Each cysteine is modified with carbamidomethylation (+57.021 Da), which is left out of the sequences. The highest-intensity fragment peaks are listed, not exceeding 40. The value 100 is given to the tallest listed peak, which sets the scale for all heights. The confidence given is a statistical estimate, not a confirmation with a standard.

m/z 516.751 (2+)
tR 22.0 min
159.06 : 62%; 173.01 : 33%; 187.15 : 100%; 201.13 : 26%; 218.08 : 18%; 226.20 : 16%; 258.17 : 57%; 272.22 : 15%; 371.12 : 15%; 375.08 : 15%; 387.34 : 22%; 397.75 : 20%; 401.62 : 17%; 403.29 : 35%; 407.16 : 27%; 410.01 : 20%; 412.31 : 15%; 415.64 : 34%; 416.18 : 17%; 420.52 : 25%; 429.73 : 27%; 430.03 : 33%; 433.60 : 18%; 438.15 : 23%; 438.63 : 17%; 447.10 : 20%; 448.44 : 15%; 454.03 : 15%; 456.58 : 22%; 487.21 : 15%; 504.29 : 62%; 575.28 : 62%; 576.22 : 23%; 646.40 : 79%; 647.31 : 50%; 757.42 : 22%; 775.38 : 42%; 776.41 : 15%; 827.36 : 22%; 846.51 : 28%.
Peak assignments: y2 = 218.08, y4 = 403.29, y5 = 504.29, y6 = 575.28, y7 = 646.40, y8 = 775.38, y9 = 846.51, b2 = 187.15, b3 = 258.17, b4 = 387.34, y2-NH3 = 201.13, y8-H2O = 757.42, a2 = 159.06, y6 iso1 = 576.22, y8 iso1 = 776.41
ID: DAAEAATGQAK
ID confidence: 99%
Mods: none; Calculated monoisotopic mass: 1031.4884 Da; Explained intensity: 54%; Bonds covered: 7 of 10; Residues the ladder does not order: D1-A2, G8-Q9, A10-K11

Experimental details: Species: Chlamydomonas reinhardtii. Experimental condition: material: cells; genotype: expressing Venus-3xFLAG-tagged chloroplast protein; treatment: anti-FLAG affinity purification; medium: TP medium, air bubbling, 150 umol photons m-2 s-1 light; extract: FLAG pull-down eluate, in-gel tryptic digest. Protein cleavage by trypsin. Spectra from Orbitrap Fusion Lumos. Fragment tolerance: 0.5 m/z.